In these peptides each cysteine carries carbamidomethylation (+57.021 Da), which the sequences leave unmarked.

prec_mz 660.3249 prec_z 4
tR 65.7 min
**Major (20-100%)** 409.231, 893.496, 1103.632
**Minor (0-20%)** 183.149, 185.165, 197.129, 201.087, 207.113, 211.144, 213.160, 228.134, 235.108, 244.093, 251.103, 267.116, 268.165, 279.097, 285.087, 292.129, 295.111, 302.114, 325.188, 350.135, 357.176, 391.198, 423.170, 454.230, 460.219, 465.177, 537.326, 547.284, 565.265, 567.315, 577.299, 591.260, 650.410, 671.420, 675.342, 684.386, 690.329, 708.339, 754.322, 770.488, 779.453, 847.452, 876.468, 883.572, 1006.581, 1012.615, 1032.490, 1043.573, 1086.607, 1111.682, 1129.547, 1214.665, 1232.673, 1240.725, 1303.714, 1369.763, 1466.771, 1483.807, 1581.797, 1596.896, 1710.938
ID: VSVYQMYWDYAEPLNEIKPHR, probability 0.99
Modified residues: none; Elemental formula: C122H176N30O34S; Theoretical neutral mass: 2637.2686 Da; Error: +0.7 ppm; Bonds covered: 13 of 20; Residues whose order the peaks leave open: V1-Q5, Y7-W8, P19-R21
Ion assignments:
y(9) 1103.63
y(3) 409.23
y(7) 893.50
y(10)-H2O 1214.67
y(11) 1303.71
y(4) 537.33
y(5) 650.41
y(8) 1006.58
y(10) 1232.67
y(12) 1466.77
internal YQ 292.13
y(13) 1581.80
y(6) 779.45
internal EPLN 454.23
y(9)-NH3 1086.61
internal DY-CO 251.10
internal DY 279.10
b(3)-H2O 268.17
internal PL-CO 183.15
internal YWD 465.18
y(7)-NH3 876.47
internal YQM 423.17
internal YA-CO 207.11
internal VYQ 391.20
internal WD 302.11
internal LN 228.13
internal YA 235.11
internal PLNEI 567.32
internal PLN 325.19
internal NE 244.09
b(6)-H2O 690.33
b(6) 708.34
b(5) 577.30
internal DYA 350.14
internal AE 201.09
internal PL 211.14
internal MY-CO 267.12
internal MY 295.11
internal LNE 357.18

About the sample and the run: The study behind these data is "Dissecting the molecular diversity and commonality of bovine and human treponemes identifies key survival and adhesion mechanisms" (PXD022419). The sample: organism: Treponema phagedenis; material: cell pellet. Enzymatic digestion was performed using trypsin. The spectra were recorded on Q Exactive.